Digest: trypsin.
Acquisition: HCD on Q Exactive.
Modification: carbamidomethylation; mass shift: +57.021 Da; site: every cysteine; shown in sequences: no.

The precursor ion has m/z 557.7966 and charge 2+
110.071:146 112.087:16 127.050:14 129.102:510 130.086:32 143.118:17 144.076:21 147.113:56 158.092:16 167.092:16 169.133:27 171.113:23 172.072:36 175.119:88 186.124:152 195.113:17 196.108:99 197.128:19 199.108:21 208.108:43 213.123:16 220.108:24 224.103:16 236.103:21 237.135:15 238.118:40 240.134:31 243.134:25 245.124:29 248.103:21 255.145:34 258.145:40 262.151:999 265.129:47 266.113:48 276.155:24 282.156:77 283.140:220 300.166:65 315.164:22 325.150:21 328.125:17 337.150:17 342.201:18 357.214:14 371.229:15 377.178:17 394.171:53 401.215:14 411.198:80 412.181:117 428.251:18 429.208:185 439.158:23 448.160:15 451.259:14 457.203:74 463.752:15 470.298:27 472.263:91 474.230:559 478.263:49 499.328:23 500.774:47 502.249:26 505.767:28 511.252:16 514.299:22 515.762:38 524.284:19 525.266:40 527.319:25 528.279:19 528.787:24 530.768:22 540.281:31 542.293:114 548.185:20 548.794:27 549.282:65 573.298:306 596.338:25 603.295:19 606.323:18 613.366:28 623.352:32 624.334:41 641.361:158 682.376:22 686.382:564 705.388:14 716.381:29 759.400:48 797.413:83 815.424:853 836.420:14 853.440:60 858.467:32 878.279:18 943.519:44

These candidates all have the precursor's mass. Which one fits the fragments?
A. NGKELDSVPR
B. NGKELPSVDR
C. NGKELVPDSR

NGKELVPDSR (C).

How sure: very high
Assigned peaks: 112.087 is Imm-R-NH3, 144.076 is a2, 158.092 is y1-NH3, 169.133 is int. VP-CO, 172.072 is b2, 175.119 is y1, 186.124 is int. GK, 197.128 is int. VP, 240.134 is int. KE-H2O, 243.134 is int. EL, 245.124 is y2-NH3, 258.145 is int. KE, 262.151 is y2, 282.156 is b3-H2O, 283.140 is b3-NH3, 300.166 is b3, 315.164 is int. GKE, 342.201 is int. ELV, 371.229 is int. KEL, 377.178 is y3, 401.215 is a4, 411.198 is b4-H2O, 412.181 is b4-NH3, 428.251 is int. GKEL, 429.208 is b4, 457.203 is y4-NH3, 463.752 is y8-NH3^2, 470.298 is int. KELV, 472.263 is y8^2, 474.230 is y4, 500.774 is y9^2, 514.299 is a5, 524.284 is b5-H2O, 525.266 is b5-NH3, 542.293 is b5, 548.794 is p-H2O^2, 549.282 is p-NH3^2, 573.298 is y5, 613.366 is a6, 623.352 is b6-H2O, 624.334 is b6-NH3, 641.361 is b6, 686.382 is y6, 797.413 is y7-H2O, 815.424 is y7, 836.420 is b8-NH3, 853.440 is b8, 943.519 is y8